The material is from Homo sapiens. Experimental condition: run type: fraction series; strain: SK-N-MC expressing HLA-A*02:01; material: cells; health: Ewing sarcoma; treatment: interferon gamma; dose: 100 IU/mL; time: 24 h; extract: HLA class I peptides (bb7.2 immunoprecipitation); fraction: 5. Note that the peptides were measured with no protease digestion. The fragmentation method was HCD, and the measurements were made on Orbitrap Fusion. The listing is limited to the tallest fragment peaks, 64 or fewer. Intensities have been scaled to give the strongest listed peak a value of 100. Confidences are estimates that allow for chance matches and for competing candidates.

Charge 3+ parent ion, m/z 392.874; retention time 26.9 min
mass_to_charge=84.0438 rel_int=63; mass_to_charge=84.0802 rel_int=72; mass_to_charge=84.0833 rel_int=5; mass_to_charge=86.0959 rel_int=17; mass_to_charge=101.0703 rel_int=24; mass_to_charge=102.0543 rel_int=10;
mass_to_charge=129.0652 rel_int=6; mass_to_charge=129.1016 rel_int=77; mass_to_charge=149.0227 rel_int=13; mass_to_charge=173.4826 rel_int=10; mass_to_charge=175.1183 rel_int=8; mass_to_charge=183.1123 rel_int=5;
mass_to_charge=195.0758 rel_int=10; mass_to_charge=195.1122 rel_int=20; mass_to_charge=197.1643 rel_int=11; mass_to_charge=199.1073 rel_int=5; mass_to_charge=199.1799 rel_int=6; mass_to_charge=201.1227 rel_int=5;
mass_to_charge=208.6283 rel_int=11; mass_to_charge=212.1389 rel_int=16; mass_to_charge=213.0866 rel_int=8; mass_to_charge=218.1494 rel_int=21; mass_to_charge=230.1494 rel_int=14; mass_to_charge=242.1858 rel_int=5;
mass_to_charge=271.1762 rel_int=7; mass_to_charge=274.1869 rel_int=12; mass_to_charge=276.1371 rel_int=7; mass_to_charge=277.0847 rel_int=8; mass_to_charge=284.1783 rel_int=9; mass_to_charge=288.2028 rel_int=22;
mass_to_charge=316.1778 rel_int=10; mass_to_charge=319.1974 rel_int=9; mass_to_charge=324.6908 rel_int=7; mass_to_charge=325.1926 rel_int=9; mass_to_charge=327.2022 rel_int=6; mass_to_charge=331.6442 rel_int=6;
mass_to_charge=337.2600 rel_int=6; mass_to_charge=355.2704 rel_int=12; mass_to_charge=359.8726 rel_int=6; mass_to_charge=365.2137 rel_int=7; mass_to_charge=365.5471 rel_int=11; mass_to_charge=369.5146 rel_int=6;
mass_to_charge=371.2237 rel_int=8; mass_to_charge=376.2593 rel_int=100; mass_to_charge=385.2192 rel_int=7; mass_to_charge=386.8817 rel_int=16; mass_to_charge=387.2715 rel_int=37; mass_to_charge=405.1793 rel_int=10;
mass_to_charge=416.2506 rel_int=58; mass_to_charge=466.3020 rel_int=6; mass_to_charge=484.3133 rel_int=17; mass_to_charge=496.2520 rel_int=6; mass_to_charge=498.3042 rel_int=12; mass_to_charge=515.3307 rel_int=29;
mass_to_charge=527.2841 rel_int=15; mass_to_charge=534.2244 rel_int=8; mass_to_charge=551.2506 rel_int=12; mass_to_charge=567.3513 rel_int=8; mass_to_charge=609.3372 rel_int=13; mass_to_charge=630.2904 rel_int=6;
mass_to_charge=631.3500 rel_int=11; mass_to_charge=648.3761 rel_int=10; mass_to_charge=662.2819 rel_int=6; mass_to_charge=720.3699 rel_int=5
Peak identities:
- immonium K-17, 84.08
- immonium E-18, 84.04
- y3, 387.27
- y4, 515.33
- immonium Q, 101.07
- y2, 288.20
- immonium L/I, 86.10
- b2-64, 212.14
- y4-17, 498.30
- immonium E, 102.05
- b3, 405.18
- b4, 534.22
- b2, 276.14
- y2-17, 271.18
- b5(2+), 331.64
- b5, 662.28
Top candidate: KM[Oxidation]EEQQVRL
Estimated confidence: 0.99
Elemental formula: C48H85N15O17S
Explained intensity: 35%
Protein: Structural maintenance of chromosomes protein 6 (SMC6, Q96SB8)
Position in protein: 310-318
Organism: Homo sapiens
Likely co-fragmented peptide: KLLEM[Oxidation]QPTKA, 3+, precursor 392.22. Ions: y2 218.15, b2 242.19, y3 319.20, b3 355.27, y4 416.25, b4 484.31, b5 631.35